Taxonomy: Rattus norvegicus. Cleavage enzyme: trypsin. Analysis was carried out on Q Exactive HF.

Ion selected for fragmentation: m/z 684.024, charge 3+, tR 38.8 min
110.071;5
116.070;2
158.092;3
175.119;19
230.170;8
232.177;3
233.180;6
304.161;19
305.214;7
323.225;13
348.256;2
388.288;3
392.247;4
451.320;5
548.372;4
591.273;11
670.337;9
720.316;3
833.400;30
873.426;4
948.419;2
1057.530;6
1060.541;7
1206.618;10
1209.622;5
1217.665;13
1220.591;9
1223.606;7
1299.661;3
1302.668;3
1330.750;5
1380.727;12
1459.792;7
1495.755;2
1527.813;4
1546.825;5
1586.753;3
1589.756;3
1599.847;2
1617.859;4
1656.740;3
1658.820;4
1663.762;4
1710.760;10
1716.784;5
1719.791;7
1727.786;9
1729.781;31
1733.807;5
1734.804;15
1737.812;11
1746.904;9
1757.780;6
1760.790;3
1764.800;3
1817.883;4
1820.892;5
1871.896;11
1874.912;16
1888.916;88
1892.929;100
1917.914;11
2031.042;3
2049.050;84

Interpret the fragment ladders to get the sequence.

A neutral mass of 2049.050 Da follows from the precursor at m/z 684.024 with charge 3+.

Here is the y series, read from the C-terminus and starting from water plus a proton (19.018):
y1 175.119: +156.101 = R
y2 304.161: +129.042 = E
y(n) 591.273: +287.112 = perhaps T + W (order unknown)
y(n) 720.316: +129.043 = E
y(n) 833.400: +113.084 = L/I
y(n) 948.419: +115.019 = D
y(n) 1380.727: +432.308 = K(+304.21)
y(n) 1495.755: +115.028 = perhaps D
y(n) 1658.820: +163.065 = Y
Interval from the last y ion to the full peptide (MH+): 391.24 = S with the terminal +304.21

b series (read from the N-terminus; start 1.007, a proton):
b1 392.247: +391.240 = S with the terminal +304.21
b3 670.337: +278.090 = perhaps D + Y, or F + M, or M + M(+15.99) (order unknown)
b5 1217.665: +547.328 = perhaps D + K(+304.21) (order unknown)
b6 1330.750: +113.085 = L/I
b7 1459.792: +129.042 = E
b8 1546.825: +87.033 = S
b9 1617.859: +71.034 = A
b10 1746.904: +129.045 = E
Interval from the last b ion to the full peptide (MH+ less H2O): 285.14 = perhaps E + R, or V + W (order unknown)

Sequence with mass gaps: (+304.21)-SY[gap 115.028]K(+304.21)DLESAEER. Each L may be isoleucine.

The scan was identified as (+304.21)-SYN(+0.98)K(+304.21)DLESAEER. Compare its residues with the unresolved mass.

115.028 = N(+0.98) (calculated 115.027)
The whole peptide comes to 2049.051 Da, against 2049.050 measured.

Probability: 99%
Annotated peaks:
175.119,y1 +R
304.161,y2 +E
591.273,y5 +SAE
720.316,y6 +E
833.400,y7 +L
948.419,y8 +D
1380.727,y9 +K(+304.21)
1495.755,y10 +N(+0.98)
1658.820,y11 +Y
392.247,b1 +(+304.21)-S
670.337,b3 +YN(+0.98)
1217.665,b5 +K(+304.21)D
1330.750,b6 +L
1459.792,b7 +E
1546.825,b8 +S
1617.859,b9 +A
1746.904,b10 +E
158.092,y1-NH3
1599.847,b9-H2O
305.214,tag ion